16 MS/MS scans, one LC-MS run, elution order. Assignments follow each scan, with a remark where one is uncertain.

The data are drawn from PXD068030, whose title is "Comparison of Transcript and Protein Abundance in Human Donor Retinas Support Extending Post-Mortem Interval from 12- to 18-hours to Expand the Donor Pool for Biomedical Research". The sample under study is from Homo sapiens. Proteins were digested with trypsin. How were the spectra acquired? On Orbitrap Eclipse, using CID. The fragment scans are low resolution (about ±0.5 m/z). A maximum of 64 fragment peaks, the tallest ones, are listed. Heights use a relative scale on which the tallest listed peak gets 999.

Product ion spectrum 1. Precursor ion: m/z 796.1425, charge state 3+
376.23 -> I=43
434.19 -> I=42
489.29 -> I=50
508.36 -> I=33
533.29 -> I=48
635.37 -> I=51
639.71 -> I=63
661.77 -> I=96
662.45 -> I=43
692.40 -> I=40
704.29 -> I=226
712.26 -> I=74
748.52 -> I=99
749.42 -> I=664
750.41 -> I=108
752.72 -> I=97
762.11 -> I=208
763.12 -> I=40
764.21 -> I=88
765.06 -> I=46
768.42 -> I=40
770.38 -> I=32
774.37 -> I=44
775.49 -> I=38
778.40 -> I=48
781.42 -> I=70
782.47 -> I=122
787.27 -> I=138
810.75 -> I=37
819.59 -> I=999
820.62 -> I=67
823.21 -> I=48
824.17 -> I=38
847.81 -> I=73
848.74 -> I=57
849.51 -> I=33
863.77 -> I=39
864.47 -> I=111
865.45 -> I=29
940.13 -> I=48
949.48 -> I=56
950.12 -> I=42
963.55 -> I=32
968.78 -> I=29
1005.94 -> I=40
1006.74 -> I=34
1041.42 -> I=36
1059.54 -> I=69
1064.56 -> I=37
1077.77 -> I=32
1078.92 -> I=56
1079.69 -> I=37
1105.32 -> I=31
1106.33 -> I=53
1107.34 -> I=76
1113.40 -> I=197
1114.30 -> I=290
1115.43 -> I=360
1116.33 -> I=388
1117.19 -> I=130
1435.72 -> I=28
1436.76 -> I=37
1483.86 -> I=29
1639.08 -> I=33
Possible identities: {"(tmtpro)-AITATQK(tmtpro)TVDGPSGK(tmtpro)": 0.99}
Mass error: +0.3 ppm | Share of listed intensity explained: 44% | From protein: Glyceraldehyde-3-phosphate dehydrogenase (GAPDH, P04406)
Fragment ions:
376.23	b1
489.29	b2
508.36	y2
661.77	b7^2
692.40	y4
704.29	b8-NH3^2
749.42	y5
750.41	y5+i
762.11	b9^2
819.59	b10^2
863.77	y11^2
864.47	y6
865.45	y6+i
940.13	b13^2
949.48	y13^2
963.55	y7
968.78	b14^2
1064.56	y8

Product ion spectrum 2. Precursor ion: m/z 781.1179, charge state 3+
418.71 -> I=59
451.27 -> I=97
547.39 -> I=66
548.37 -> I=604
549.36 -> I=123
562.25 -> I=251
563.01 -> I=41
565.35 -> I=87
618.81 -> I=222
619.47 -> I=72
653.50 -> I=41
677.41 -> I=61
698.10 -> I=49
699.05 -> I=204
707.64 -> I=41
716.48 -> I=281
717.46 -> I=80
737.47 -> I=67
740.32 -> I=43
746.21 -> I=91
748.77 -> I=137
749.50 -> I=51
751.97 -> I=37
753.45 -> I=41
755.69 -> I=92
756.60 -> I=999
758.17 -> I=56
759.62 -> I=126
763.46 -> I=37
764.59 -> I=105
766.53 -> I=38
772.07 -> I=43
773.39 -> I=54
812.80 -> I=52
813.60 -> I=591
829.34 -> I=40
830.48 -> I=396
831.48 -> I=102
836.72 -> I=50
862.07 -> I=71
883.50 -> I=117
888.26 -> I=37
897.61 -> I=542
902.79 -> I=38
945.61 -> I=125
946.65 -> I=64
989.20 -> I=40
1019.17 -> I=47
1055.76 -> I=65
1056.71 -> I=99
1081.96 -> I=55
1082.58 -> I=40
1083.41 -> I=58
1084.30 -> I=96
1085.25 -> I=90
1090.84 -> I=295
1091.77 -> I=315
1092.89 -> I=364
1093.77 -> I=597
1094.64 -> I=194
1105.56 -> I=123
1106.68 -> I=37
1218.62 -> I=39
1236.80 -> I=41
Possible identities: {"(tmtpro)-K(tmtpro)VGTEIC(cam)N(deam)GGPAPK(tmtpro)": 0.99}
Mass error: +1.1 ppm | Share of listed intensity explained: 57% | From protein: Rod cGMP-specific 3',5'-cyclic phosphodiesterase subunit beta (PDE6B, P35913)
Fragment ions:
451.27	y1
548.37	y2
549.36	y2+i
562.25	b5^2
618.81	b6^2
619.47	y3
699.05	b7^2
716.48	y4
717.46	y4+i
737.47	b1
753.45	y12^2
756.60	b8^2
773.39	y5
813.60	b10^2
830.48	y6
831.48	y6+i
836.72	b2
862.07	b11^2
897.61	b12^2
945.61	y7
946.65	y7+i
1105.56	y8
1218.62	y9
1236.80	b6

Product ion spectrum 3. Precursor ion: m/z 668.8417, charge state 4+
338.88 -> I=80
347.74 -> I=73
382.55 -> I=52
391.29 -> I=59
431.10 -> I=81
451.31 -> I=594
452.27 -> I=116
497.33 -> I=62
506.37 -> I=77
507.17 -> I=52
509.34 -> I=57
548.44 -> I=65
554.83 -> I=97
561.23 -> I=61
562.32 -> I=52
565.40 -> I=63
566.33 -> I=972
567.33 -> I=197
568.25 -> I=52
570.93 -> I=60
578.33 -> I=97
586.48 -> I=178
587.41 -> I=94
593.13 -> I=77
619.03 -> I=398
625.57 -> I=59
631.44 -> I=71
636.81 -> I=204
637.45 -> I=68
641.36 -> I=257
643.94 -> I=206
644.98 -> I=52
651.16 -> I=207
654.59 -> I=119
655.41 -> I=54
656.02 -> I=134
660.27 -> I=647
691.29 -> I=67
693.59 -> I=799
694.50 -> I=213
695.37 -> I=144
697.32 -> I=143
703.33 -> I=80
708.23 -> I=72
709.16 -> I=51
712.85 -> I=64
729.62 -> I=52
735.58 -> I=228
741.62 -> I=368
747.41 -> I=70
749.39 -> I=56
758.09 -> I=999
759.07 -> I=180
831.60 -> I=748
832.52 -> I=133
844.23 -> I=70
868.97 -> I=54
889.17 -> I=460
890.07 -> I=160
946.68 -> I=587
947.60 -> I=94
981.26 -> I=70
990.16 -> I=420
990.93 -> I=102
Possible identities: {"(tmtpro)-ILNN(deam)GHAFNVEFDDSQDK(tmtpro)": 0.55, "(tmtpro)-ILNNGHAFN(deam)VEFDDSQDK(tmtpro)": 0.30, "(tmtpro)-ILN(deam)NGHAFNVEFDDSQDK(tmtpro)": 0.10}
From protein: Carbonic anhydrase 2 (CA2, P00918)
Fragment ions, assuming the first:
451.31	y1
452.27	y1+i
566.33	y2
567.33	y2+i
643.94	b9^2
693.59	b10^2
758.09	b11^2
831.60	b12^2
889.17	b13^2
946.68	b14^2
990.16	b15^2

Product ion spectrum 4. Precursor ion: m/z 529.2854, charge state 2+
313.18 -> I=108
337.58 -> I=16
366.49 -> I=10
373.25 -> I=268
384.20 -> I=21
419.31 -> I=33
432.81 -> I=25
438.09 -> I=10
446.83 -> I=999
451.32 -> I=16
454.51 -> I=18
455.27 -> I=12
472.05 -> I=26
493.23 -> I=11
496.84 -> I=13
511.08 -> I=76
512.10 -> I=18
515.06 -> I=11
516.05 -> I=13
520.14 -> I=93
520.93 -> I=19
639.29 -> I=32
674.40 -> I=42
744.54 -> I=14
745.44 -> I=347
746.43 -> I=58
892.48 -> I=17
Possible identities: {"(tmtpro)-NPSAAFF": 0.99}
Mass error: -0.2 ppm | Share of listed intensity explained: 32% | From protein: Gamma-glutamylcyclotransferase (GGCT, O75223)
Fragment ions:
313.18	y2
384.20	y3
419.31	b1
520.14	precursor-H2O^2
639.29	y6
674.40	b4
745.44	b5
746.43	b5+i
892.48	b6

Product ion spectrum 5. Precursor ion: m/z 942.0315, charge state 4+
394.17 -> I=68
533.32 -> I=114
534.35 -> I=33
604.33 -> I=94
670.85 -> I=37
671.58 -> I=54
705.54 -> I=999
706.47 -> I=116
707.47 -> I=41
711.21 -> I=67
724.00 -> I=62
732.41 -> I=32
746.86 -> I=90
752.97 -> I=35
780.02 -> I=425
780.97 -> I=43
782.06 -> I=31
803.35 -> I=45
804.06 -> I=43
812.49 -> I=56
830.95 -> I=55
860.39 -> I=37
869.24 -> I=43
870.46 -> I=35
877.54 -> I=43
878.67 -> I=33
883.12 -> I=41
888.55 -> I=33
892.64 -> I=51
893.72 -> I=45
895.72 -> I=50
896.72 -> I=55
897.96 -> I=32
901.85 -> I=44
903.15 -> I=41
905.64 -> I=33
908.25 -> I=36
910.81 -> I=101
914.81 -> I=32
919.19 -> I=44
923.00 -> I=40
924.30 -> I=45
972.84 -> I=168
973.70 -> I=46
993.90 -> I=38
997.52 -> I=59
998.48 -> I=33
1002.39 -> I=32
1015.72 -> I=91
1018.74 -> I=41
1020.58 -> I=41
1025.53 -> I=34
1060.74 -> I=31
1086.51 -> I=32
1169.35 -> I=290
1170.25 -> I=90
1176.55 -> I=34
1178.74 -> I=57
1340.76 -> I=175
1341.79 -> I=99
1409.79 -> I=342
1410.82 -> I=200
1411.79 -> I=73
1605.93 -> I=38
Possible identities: {"(tmtpro)-DLPPPPPPPQPPAPIQPQSVPPPIQPEAEK(tmtpro) isolated at M+1": 0.90}
Share of listed intensity explained: 48% | From protein: Protein PRRC2C (PRRC2C, Q9Y520)
Fragment ions:
533.32	b2
534.35	b2+i
705.54	y10^2
877.54	y5
910.81	y14^2
972.84	b16^2
1018.74	b7
1169.35	b20-H2O^2
1340.76	b10
1341.79	b10+i
1409.79	y10
1410.82	y10+i
1605.93	b13

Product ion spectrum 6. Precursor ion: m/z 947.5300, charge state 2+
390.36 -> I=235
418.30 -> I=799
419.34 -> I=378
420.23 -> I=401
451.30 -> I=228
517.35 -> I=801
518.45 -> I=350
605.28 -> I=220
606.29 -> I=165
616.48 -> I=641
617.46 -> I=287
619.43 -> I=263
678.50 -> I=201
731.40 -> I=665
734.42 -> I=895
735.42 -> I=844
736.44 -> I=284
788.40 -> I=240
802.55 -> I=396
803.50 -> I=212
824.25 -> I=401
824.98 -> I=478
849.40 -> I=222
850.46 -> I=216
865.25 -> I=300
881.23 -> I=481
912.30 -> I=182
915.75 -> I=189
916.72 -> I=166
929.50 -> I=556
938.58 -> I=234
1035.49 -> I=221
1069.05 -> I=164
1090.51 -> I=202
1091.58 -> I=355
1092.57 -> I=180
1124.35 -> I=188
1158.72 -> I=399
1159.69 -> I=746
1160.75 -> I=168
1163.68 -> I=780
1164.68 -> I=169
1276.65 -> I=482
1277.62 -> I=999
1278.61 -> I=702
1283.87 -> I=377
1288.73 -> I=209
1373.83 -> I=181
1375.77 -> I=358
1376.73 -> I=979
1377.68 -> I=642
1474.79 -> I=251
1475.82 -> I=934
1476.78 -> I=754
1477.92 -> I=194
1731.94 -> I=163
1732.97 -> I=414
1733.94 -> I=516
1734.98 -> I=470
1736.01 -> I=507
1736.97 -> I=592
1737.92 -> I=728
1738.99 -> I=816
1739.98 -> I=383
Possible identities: {"(tmtpro)-LVVGELQDELMSVR isolated at M+2": 0.98}
Share of listed intensity explained: 26% | From protein: EVI5-like protein (EVI5L, Q96CN4)
Fragment ions:
390.36	a1
418.30	b1
517.35	b2
518.45	b2+i
605.28	y5
616.48	b3
617.46	b3+i
734.42	y6
802.55	b5
803.50	b5+i
849.40	y7
915.75	b6
1090.51	y9
1158.72	b8
1276.65	y11
1375.77	y12
1474.79	y13

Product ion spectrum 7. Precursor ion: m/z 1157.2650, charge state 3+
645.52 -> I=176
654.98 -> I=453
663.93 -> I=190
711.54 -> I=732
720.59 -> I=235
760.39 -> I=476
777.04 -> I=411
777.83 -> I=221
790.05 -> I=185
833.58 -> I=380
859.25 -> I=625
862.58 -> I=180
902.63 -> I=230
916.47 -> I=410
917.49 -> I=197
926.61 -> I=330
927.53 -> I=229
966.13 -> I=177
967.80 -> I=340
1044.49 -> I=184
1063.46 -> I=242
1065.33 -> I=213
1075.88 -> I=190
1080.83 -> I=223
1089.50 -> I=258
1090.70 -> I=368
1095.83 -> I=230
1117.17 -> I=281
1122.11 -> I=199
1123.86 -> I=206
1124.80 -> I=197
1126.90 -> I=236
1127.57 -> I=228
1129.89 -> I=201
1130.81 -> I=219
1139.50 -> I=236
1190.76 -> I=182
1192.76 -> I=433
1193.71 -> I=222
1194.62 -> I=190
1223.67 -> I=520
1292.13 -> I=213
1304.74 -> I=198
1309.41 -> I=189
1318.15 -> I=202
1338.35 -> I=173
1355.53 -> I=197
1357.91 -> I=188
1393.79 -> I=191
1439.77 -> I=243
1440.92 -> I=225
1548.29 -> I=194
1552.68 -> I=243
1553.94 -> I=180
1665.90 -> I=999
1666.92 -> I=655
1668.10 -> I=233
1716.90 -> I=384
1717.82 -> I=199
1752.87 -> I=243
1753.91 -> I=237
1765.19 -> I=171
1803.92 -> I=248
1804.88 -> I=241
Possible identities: {"(tmtpro)-QQQTFC(cam)QTLLLSPEAQVEFGVQQEISR isolated at M+1": 0.90}
Share of listed intensity explained: 45% | From protein: Unconventional myosin-Vb (MYO5B, Q9ULV0)
Fragment ions:
760.39	y6
777.04	b10^2
833.58	b11^2
859.25	y15^2
902.63	y16^2
916.47	y8
917.49	y8+i
1063.46	y9
1089.50	b16^2
1192.76	y10
1193.71	y10+i
1355.53	b21^2
1439.77	b9
1440.92	b9+i
1552.68	b10
1665.90	b11
1666.92	b11+i
1716.90	y15
1717.82	y15+i
1752.87	b12
1753.91	b12+i
1803.92	y16
1804.88	y16+i

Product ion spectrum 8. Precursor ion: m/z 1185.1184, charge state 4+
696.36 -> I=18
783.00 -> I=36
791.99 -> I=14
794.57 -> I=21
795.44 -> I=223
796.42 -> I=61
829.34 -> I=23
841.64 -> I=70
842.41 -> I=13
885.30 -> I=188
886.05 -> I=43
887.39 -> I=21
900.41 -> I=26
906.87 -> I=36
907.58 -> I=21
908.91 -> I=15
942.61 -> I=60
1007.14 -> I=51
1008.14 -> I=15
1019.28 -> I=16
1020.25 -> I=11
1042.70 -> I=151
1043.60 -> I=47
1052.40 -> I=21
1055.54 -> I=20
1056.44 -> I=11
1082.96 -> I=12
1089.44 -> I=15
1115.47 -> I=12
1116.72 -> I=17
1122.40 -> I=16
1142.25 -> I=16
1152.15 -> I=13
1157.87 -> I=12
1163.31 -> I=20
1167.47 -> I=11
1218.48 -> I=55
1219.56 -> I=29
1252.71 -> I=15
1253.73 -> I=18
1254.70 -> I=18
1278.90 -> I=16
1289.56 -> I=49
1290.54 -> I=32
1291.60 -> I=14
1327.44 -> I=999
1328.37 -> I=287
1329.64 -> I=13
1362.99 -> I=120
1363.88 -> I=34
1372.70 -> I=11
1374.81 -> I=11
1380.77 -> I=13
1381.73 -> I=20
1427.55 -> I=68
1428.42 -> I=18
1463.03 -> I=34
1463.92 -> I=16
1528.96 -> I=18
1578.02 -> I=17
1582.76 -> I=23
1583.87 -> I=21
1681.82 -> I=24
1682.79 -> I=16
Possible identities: {"(tmtpro)-NYNVPYEPDSVVMAEAPPGVETDLIDVGFTDDVK(tmtpro)K(tmtpro) isolated at M+1": 0.90}
Share of listed intensity explained: 58% | From protein: IST1 homolog (IST1, P53990)
Fragment ions:
795.44	b4
796.42	b4+i
885.30	y19^3
1042.70	b16^2
1052.40	y24^3
1055.54	b6
1056.44	b6+i
1327.44	y19^2
1362.99	y20^2
1427.55	y21^2
1463.03	y22^2
1582.76	b11
1583.87	b11+i
1681.82	b12
1682.79	b12+i

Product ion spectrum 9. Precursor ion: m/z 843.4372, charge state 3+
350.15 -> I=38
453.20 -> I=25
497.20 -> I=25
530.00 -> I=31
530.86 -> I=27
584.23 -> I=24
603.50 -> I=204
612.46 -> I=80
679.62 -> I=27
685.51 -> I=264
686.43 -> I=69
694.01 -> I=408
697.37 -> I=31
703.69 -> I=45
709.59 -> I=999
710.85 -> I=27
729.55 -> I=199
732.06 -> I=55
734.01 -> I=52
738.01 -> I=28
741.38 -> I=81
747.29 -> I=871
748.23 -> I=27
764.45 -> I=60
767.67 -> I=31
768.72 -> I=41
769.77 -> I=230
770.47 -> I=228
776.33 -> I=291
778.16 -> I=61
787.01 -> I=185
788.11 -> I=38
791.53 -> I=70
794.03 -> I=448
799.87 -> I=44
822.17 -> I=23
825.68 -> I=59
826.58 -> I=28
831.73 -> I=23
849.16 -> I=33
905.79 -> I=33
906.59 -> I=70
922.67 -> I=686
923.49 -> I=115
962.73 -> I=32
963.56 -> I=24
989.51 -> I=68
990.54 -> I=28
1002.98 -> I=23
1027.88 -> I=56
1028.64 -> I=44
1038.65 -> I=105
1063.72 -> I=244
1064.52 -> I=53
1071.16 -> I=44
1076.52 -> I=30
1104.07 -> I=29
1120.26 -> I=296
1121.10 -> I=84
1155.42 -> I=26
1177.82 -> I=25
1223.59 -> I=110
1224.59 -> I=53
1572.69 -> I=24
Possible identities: {"(tmtpro)-VADALTNAVAHVDDM(ox)PNALSAL": 0.60}
Fragment ions:
685.51	y7 or y13^2
734.01	b12^2
770.47	y15^2
791.53	b13^2
849.16	b14^2
922.67	b15^2
989.51	b7
990.54	b7+i
1063.72	b18^2
1120.26	b19^2

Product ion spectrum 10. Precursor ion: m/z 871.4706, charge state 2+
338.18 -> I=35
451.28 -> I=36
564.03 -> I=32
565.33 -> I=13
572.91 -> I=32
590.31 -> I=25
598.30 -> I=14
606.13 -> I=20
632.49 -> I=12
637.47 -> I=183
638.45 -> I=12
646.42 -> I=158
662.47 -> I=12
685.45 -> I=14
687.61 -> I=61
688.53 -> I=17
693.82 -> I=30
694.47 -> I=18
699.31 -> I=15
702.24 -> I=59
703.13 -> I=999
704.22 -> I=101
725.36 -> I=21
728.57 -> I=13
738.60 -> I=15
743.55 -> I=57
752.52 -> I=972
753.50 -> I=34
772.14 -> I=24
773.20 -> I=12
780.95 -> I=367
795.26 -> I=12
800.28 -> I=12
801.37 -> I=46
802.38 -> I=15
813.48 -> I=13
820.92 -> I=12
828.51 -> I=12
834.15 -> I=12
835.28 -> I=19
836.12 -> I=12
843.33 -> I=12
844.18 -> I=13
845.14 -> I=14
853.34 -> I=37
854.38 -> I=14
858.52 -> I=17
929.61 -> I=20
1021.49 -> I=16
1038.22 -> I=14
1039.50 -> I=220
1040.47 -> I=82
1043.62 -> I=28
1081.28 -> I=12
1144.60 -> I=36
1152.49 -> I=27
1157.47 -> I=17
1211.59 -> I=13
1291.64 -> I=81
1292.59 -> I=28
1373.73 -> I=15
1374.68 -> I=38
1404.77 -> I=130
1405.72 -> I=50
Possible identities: {"(tmtpro)-DGLLPENTFIVGY": 0.99}
Mass error: +0.4 ppm | Share of listed intensity explained: 18% | From protein: Glucose-6-phosphate 1-dehydrogenase (G6PD, P11413)
Fragment ions:
338.18	y3
451.28	y4
590.31	b3
929.61	b6
1039.50	y9
1040.47	y9+i
1043.62	b7
1144.60	b8
1152.49	y10
1291.64	b9
1292.59	b9+i
1404.77	b10
1405.72	b10+i

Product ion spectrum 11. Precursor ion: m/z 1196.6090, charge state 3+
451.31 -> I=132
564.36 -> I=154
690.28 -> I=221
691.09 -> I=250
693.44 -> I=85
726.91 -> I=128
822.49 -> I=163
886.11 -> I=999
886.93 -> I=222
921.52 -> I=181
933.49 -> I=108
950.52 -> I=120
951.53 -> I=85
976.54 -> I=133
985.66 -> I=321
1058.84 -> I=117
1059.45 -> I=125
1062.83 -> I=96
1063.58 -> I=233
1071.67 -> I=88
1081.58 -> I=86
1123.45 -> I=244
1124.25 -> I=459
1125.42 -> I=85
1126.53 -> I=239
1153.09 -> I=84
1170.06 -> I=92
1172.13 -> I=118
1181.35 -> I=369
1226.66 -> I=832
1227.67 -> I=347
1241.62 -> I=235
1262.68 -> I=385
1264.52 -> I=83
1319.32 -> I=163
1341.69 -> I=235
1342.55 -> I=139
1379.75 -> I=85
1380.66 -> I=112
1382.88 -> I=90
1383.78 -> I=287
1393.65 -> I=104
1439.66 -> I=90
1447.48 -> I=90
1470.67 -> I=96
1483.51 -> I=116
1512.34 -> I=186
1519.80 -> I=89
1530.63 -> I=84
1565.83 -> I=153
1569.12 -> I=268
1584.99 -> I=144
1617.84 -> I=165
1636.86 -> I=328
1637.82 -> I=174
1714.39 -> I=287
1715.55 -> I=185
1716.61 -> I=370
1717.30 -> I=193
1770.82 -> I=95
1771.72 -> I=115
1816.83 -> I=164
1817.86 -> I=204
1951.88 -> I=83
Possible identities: {"(tmtpro)-DESYRPIVDYIDAQFEN(deam)YLQEELK(tmtpro) isolated at M+1": 0.90}
Share of listed intensity explained: 62% | From protein: Septin-8 (SEPTIN8, Q92599)
Fragment ions:
451.31	y1
564.36	y2
690.28	b9^2
693.44	y3
822.49	y4
886.11	b12^2
921.52	b13^2
933.49	y5-NH3
950.52	y5
951.53	y5+i
976.54	b14-H2O^2
985.66	b14^2
1059.45	b15^2
1063.58	y6
1123.45	b16^2
1153.09	y16-H2O^2
1172.13	b17-H2O^2
1181.35	b17^2
1226.66	y7
1227.67	y7+i
1262.68	b18^2
1264.52	b8
1319.32	b19^2
1341.69	y8
1342.55	y8+i
1379.75	b9
1447.48	b21^2
1470.67	y9
1512.34	b22^2
1519.80	y22^2
1569.12	b23^2
1617.84	y10
1770.82	b12
1771.72	b12+i
1816.83	y12
1817.86	y12+i
1951.88	b14-H2O

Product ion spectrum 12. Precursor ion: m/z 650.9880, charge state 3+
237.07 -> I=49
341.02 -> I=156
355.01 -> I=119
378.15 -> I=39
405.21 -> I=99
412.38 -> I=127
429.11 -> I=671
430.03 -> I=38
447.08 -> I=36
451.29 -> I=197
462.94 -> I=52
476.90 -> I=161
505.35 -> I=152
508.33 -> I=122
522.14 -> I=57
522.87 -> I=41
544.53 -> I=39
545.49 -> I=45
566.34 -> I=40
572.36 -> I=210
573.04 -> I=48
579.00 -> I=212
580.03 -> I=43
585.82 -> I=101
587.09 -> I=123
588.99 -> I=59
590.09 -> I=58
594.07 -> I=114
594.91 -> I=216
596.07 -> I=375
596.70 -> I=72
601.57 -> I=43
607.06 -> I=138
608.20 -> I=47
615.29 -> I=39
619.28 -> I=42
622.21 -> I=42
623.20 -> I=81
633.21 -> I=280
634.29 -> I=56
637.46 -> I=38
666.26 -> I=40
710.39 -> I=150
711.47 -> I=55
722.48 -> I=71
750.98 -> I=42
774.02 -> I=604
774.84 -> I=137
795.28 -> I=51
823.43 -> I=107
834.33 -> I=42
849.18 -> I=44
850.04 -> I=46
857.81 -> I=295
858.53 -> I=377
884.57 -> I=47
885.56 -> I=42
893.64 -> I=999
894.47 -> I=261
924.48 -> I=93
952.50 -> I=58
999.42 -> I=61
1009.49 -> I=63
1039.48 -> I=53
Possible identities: {"(tmtpro)-EYIIEGFENM(ox)PAAF": 0.90}
Mass error: +0.8 ppm | Share of listed intensity explained: 40% | From protein: Prostaglandin reductase 1 (PTGR1, Q14914)
Fragment ions:
237.07	y2
405.21	y4
412.38	b4^2
476.90	b5^2
505.35	b6^2
579.00	b7^2
666.26	y6
710.39	b3
711.47	b3+i
774.02	b10^2
795.28	y7
823.43	b4
857.81	b12^2
893.64	b13^2
924.48	a5 or y8-H2O
952.50	b5
999.42	y9
1009.49	b6

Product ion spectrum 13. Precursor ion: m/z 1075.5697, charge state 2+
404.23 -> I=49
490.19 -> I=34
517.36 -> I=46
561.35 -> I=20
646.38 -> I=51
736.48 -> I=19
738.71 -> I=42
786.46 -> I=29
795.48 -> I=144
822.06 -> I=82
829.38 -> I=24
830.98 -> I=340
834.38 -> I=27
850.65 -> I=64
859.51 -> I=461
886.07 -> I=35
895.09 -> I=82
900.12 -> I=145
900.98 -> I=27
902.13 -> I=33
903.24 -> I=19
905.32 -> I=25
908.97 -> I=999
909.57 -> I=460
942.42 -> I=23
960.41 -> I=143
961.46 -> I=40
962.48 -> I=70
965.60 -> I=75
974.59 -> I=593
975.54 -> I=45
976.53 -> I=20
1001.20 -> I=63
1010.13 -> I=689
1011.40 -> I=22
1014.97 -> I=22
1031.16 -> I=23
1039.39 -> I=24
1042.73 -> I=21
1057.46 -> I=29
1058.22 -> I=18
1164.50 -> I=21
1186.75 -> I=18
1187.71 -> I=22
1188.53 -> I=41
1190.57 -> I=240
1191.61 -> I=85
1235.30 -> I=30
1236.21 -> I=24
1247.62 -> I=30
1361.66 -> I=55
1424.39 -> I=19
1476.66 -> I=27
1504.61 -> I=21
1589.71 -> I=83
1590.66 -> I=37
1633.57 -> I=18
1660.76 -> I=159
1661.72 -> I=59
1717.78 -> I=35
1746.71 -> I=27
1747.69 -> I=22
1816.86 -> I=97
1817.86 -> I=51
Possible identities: {"(tmtpro)-VIESTQDLGNDLAGVMAL": 0.99}
Mass error: -0.6 ppm | Share of listed intensity explained: 25% | From protein: Spectrin beta chain, non-erythrocytic 1 (SPTBN1, Q01082)
Fragment ions:
404.23	b1
490.19	y5
517.36	b2
561.35	y6
646.38	b3
834.38	b5
942.42	y10-H2O
960.41	y10
961.46	y10+i
962.48	b6
1188.53	y12
1190.57	b8
1191.61	b8+i
1247.62	b9
1361.66	b10
1476.66	b11
1504.61	y15
1589.71	b12
1590.66	b12+i
1660.76	b13
1661.72	b13+i
1717.78	b14
1746.71	y17
1747.69	y17+i
1816.86	b15
1817.86	b15+i

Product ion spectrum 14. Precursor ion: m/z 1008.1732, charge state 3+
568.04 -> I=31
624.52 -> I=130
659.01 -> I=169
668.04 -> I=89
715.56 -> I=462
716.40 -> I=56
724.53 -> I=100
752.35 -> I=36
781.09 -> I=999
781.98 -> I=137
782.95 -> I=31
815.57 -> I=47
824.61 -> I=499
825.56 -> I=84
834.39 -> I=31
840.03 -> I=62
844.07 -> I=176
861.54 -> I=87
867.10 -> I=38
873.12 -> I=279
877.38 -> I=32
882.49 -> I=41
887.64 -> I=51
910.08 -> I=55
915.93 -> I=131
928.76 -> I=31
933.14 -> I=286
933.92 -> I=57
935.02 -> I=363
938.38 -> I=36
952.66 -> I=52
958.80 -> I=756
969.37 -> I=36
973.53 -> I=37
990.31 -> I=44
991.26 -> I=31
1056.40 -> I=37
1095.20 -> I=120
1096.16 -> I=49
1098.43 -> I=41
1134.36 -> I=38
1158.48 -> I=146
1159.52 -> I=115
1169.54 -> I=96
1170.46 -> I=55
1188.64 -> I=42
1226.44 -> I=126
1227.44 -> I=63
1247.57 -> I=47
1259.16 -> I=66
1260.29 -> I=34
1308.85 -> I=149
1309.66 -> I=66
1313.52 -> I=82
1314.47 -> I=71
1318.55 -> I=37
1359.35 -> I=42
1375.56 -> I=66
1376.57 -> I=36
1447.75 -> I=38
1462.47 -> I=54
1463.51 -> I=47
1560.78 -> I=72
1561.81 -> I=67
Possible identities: {"(tmtpro)-GSLSVEEQLSLISGC(cam)PNIQEAVEGAM": 0.90}
Mass error: +0.6 ppm | Share of listed intensity explained: 44% | From protein: Lambda-crystallin homolog (CRYL1, Q9Y2S2)
Fragment ions:
624.52	b9^2
668.04	b10^2
724.53	b11^2
781.09	b12^2
824.61	b13^2
834.39	y8
844.07	b14-H2O^2
877.38	b6
933.14	b15^2
1095.20	b18^2
1158.48	y11
1159.52	y11+i
1247.57	b9
1259.16	b21^2
1308.85	b22^2
1318.55	y12
1375.56	y13
1376.57	y13+i
1447.75	b11
1560.78	b12
1561.81	b12+i

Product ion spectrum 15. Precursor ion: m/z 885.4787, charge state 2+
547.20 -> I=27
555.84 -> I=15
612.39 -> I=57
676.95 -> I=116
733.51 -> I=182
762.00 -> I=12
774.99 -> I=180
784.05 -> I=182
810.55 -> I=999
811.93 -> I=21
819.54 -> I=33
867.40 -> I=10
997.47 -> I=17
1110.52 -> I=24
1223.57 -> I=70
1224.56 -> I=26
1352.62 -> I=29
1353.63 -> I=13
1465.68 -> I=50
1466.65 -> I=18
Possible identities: {"(tmtpro)-TELDSFLIEITAN": 0.90}
Mass error: +0.5 ppm | Share of listed intensity explained: 13% | From protein: 6-phosphogluconate dehydrogenase, decarboxylating (PGD, P52209)
Fragment ions:
547.20	y5
997.47	b6
1110.52	b7
1223.57	b8
1224.56	b8+i
1352.62	b9
1353.63	b9+i
1465.68	b10
1466.65	b10+i

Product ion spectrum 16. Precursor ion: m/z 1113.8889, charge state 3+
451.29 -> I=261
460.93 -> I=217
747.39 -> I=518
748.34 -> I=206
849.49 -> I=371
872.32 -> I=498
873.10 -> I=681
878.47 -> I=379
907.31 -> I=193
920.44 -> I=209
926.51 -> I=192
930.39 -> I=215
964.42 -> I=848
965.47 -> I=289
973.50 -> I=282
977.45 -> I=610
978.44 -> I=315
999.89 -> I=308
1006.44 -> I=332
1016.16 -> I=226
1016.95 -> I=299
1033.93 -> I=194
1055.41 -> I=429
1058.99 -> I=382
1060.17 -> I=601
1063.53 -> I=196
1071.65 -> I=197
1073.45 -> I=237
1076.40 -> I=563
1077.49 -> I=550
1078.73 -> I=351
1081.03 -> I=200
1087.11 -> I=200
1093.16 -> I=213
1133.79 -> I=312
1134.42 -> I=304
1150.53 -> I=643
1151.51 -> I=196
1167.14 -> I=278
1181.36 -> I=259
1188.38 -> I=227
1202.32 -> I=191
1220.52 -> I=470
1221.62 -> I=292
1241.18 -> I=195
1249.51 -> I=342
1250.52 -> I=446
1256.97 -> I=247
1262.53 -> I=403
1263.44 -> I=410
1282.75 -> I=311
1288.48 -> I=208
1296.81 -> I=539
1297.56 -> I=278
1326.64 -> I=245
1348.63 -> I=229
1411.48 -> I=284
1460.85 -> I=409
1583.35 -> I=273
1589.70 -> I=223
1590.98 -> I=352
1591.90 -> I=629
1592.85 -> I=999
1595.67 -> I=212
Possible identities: {"(tmtpro)-DVLDC(cam)VVDEMDFSTMELDEALRK(tmtpro) isolated at M+1": 0.90}
Share of listed intensity explained: 24% | From protein: IQ motif and SEC7 domain-containing protein 1 (IQSEC1, Q6DN90)
Fragment ions:
451.29	y1
460.93	y5^2
747.39	b4
748.34	b4+i
872.32	y12^2 or b12^2
907.31	b5
920.44	y5
930.39	y13^2
1006.44	b6
1060.17	y15^2
1087.11	b16-H2O^2
1167.14	y17^2
1220.52	b8
1221.62	b8+i
1296.81	y19^2
1595.67	b11